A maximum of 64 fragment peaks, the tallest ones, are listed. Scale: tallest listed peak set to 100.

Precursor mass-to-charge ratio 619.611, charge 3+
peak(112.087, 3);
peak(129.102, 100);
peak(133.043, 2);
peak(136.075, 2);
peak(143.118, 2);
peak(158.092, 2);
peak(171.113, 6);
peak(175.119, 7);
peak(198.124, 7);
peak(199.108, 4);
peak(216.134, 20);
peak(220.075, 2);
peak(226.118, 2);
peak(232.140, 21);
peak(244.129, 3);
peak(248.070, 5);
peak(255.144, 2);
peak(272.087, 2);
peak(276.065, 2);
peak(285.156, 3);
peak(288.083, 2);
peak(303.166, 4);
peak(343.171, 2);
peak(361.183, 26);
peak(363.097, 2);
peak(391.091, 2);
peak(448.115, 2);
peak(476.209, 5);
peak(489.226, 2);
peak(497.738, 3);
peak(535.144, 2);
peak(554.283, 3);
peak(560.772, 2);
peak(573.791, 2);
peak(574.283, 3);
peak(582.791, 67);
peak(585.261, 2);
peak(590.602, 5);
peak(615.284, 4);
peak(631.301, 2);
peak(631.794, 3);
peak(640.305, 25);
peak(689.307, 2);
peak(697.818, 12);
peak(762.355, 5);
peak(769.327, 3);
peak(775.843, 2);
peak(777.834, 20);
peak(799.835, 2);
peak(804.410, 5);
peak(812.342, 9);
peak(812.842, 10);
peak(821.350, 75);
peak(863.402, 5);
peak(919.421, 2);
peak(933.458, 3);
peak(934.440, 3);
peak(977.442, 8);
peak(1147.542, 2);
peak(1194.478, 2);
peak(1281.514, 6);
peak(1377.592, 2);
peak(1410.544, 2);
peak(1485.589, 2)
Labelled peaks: 175.119 [y1 +R], 232.140 [y2 +G], 361.183 [y3 +E], 476.209 [y4 +D], 497.738 [y8(2+)], 554.283 [y9(2+) +L], 582.791 [y10(2+) +G], 640.305 [y11(2+) +D], 697.818 [y12(2+) +D], 777.834 [y13(2+) +C[Carbamidomethyl]], 821.350 [y14(2+) +S], 590.602 [y15(3+) +K], 216.134 [b2 +SK], 303.166 [b3 +S], 158.092 [y1-17], 343.171 [y3-18], 615.284 [y5-17], 762.355 [y6-17], 863.402 [y7-17], 977.442 [y8-17], 489.226 [y8-17(2+)], 1147.542 [y10-17], 573.791 [y10-18(2+)], 574.283 [y10-17(2+)], 631.301 [y11-18(2+)], 631.794 [y11-17(2+)], 1377.592 [y12-17], 689.307 [y12-17(2+)], 769.327 [y13-17(2+)], 812.342 [y14-18(2+)], 812.842 [y14-17(2+)], 198.124 [b2-18], 199.108 [b2-17], 285.156 [b3-18], 143.118 [int. GL-28], 171.113 [int. GL], 220.075 [int. SC[Carbamidomethyl]-28], 248.070 [int. SC[Carbamidomethyl]], 276.065 [int. C[Carbamidomethyl]D], 288.083 [int. DDG], 363.097 [int. SC[Carbamidomethyl]D], 391.091 [int. C[Carbamidomethyl]DD], 448.115 [int. C[Carbamidomethyl]DDG], 112.087 [imm(R-17)], 133.043 [imm(C(cam))]
Plausible peptides:
1) SKSC[Carbamidomethyl]DDGLNTFRDEGR - secure
Modifications: carbamidomethylation on C4 | Molecular formula: C73H117N25O30S | Calculated mass: 1855.8119 Da | Cleavages seen: 12 of 15

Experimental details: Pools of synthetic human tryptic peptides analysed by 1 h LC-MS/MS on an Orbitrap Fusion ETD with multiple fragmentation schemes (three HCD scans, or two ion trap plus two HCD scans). Sample conditions: run type: standard. Fragmentation mode: HCD. The sample consists of synthetic peptides.